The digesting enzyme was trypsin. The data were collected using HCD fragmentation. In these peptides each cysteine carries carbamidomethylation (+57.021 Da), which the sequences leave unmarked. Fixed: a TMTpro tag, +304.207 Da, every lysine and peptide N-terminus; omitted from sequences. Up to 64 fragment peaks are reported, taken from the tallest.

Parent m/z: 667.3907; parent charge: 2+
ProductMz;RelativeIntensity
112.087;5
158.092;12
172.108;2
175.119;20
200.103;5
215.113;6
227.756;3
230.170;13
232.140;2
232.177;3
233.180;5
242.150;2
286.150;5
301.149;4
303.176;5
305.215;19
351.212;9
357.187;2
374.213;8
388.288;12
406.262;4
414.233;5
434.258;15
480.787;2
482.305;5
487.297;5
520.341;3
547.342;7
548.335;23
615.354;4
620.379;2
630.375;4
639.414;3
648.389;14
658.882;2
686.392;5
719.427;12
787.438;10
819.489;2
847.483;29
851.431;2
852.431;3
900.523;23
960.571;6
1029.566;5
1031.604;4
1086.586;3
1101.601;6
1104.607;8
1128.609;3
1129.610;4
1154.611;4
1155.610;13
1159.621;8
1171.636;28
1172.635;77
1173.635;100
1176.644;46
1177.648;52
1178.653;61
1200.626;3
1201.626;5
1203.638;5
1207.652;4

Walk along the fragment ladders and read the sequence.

With m/z 667.3907 and charge 2+, the precursor has a neutral mass of 1332.767 Da.

The y series is read from the C-terminus and starts from water plus a proton (19.018):
y1 175.119: +156.101 = R
y2 232.140: +57.021 = G
y3 303.176: +71.036 = A
y4 374.213: +71.037 = A
y5 487.297: +113.084 = L/I
y6 615.354: +128.057 = Q
y7 686.392: +71.038 = A
y8 787.438: +101.046 = T
y9 900.523: +113.085 = L/I
Taking the last y ion from MH+ leaves 433.25 = E with the terminal +304.21

b series, N-terminal residue first, counted from a proton (1.007):
b1 434.258: +433.251 = E with the terminal +304.21
b2 547.342: +113.084 = L/I
b3 648.389: +101.047 = T
b4 719.427: +71.038 = A
b5 847.483: +128.056 = Q
b6 960.571: +113.088 = L/I
b7 1031.604: +71.033 = A
Last b ion to whole peptide (MH+, less water): 284.16 = a gap that fits Q + R (order open)

Record: peptide ELTAQIAAGR, matched; mass 1332.769 Da, calculated. The masses do not tell L from I, so that choice is not read from the ladders.

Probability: 99%
Labelled peaks:
immonium R-NH3 112.09
y1-NH3 158.09
y1 175.12
internal-AAG 200.10
y2-NH3 215.11
y2 232.14
y3-NH3 286.15
internal-TAQ 301.15
y3 303.18
cleaved tag 305.22
y4-NH3 357.19
y4 374.21
a1 406.26
internal-LTAQ 414.23
b1 434.26
y5 487.30
b2 547.34
y6 615.35
b3-H2O 630.38
b3 648.39
precursor-NH3++ 658.88
y7 686.39
b4 719.43
y8 787.44
a5 819.49
b5 847.48
y9 900.52
b6 960.57
b7 1031.60